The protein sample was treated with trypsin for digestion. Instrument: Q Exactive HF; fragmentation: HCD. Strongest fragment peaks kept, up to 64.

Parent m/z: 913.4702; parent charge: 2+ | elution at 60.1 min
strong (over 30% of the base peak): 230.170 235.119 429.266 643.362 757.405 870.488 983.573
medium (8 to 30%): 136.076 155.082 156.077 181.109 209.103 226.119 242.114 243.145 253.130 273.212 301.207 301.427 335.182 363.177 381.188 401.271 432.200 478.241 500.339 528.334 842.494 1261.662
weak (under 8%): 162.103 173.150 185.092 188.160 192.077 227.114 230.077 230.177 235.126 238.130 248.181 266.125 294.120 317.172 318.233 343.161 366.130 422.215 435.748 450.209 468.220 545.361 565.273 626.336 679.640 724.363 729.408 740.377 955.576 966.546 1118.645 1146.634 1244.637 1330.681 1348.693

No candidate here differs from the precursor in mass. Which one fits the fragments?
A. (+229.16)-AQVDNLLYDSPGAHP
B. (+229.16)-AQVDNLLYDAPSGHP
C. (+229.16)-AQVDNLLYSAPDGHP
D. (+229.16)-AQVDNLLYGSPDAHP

(A)
A count of matched b and y ions gives 14 for A, 11 for B, 9 for C and 9 for D.

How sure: 99%
Marked peaks: {"757.41": "b5", "870.49": "b6", "643.36": "b4", "235.12": "y2-H2O", "429.27": "b2", "230.17": "whole tag", "983.57": "b7", "301.21": "b1", "842.49": "a6", "1261.66": "b9", "136.08": "immonium Y", "253.13": "y2", "363.18": "y4-H2O", "528.33": "b3", "155.08": "internal-PG", "273.21": "a1", "381.19": "y4", "209.10": "internal-AH", "181.11": "internal-AH-CO", "478.24": "y5", "242.11": "internal-SPG", "226.12": "internal-PGA", "401.27": "a2", "500.34": "a3", "343.16": "internal-QVD", "1146.63": "b8", "230.08": "internal-DN", "955.58": "a7", "729.41": "a5", "740.38": "b5-NH3", "1348.69": "b10", "185.09": "internal-SP", "266.13": "internal-GAH", "366.13": "internal-YDS", "1118.65": "a8", "966.55": "b7-NH3", "1330.68": "b10-H2O", "1244.64": "b9-NH3", "626.34": "b4-NH3", "565.27": "y6"}